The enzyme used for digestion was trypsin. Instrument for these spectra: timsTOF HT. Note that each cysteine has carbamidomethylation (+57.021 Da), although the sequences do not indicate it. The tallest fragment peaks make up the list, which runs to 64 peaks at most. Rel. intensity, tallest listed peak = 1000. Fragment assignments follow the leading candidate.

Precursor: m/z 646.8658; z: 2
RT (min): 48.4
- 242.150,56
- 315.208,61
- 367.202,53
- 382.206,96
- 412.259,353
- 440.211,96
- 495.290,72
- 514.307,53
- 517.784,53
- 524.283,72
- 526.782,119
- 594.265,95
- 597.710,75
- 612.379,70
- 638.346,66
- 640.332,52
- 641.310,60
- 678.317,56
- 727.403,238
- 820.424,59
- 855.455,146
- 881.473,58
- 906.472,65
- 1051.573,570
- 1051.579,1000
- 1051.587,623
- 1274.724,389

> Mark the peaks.
315.208  y3 +PAK
412.259  y4 +P
612.379  y6 +VT
727.403  y7 +D
855.455  y8 +Q
1051.579  y10 +PV
242.150  b2 +QI
881.473  b8
495.290  y5-H2O
517.784  y10-NH3²⁺
638.346  parent-NH3²⁺
367.202  internal TPPA
640.332  internal PVQDVT

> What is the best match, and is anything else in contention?
1) QIPVQDVTPPAK (confident)